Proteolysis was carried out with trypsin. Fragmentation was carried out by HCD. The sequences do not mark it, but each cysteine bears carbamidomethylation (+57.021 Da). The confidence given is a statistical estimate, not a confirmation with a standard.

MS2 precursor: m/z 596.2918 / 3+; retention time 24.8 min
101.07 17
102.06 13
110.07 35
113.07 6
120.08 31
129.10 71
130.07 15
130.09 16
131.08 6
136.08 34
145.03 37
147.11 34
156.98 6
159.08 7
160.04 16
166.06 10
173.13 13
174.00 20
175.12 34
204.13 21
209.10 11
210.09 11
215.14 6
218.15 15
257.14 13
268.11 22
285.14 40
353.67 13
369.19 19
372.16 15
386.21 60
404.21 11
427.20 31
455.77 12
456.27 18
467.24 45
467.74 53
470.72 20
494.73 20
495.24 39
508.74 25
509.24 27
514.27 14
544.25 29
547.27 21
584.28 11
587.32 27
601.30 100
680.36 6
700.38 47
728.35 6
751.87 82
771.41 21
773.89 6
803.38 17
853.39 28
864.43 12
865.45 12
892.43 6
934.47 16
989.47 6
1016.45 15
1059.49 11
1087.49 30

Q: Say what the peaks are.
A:
y1 +R: 175.12
y3 +PN: 386.21
y4 +Q: 514.27
y5 +S: 601.30
y6 +V: 700.38
y7 +A: 771.41
y8 +Y: 934.47
y8^2: 467.74
y13^2: 751.87
y14^3 +H: 547.27
b2 +FH: 285.14
b7: 853.39
b7^2: 427.20
b8 +Y: 1016.45
b8^2: 508.74
b9 +A: 1087.49
b9^2: 544.25
y3-NH3: 369.19
y5-NH3: 584.28
b4-NH3: 495.24
a2: 257.14
internal HA: 209.10
immonium Q: 101.07
immonium E: 102.06
immonium H: 110.07
immonium F: 120.08
immonium Y: 136.08
b8^2+i: 509.24

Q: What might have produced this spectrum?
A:
#1 FHARPEDYAVSQPNR: 0.99